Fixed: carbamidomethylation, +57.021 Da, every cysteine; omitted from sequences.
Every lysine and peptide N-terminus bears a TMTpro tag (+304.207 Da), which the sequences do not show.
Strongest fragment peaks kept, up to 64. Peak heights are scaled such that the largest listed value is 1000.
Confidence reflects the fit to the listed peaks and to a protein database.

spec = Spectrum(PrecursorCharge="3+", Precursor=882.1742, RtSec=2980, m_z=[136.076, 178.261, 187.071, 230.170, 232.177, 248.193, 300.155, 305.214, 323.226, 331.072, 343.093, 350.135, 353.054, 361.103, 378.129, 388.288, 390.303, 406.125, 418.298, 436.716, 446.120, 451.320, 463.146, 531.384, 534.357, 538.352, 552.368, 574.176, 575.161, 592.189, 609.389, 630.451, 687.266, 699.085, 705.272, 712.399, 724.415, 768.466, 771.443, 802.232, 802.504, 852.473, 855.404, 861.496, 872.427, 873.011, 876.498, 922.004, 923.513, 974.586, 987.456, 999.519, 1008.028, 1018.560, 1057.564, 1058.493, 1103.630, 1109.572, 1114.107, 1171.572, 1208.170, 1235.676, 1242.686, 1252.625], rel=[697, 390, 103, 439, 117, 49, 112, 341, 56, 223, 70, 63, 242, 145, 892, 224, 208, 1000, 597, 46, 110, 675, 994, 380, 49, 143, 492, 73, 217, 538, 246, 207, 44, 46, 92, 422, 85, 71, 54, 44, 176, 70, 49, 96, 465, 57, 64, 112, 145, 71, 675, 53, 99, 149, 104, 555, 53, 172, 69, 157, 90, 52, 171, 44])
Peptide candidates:
* IIVGDATEKGEAQDASK	firm
PTMs: only the fixed ones; Theoretical neutral mass: 2643.4901 Da; Share of listed intensity explained: 30%; Backbone bonds with an ion: 13 of 16; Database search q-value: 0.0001; Species: Mus musculus; Observed mass: 2643.501 Da; Order taken from the database: G4-D5, A6-T7, G10-E11
Peaks accounted for:
451.320 → y1
418.298 → b1
531.384 → b2
305.214 → tag ion
609.389 → y3
390.303 → a1
630.451 → b3
802.504 → b5
1109.572 → y8
1018.560 → b14^2+
923.513 → y6
538.352 → y2
922.004 → y12^2+
1057.564 → y15^2+
1008.028 → y14^2+
861.496 → b11^2+
724.415 → y4
768.466 → b9^2+
974.586 → b7
852.473 → y5
1114.107 → y16^2+
876.498 → prec-17^3+
771.443 → y9^2+
999.519 → y14-17^2+
1103.630 → b8

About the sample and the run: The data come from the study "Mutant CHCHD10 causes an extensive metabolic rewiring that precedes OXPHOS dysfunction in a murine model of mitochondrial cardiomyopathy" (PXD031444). The analysed material came from Mus musculus. The sample: material: heart. Enzyme: trypsin. The instrument was Orbitrap Fusion Lumos, and the fragmentation method was HCD.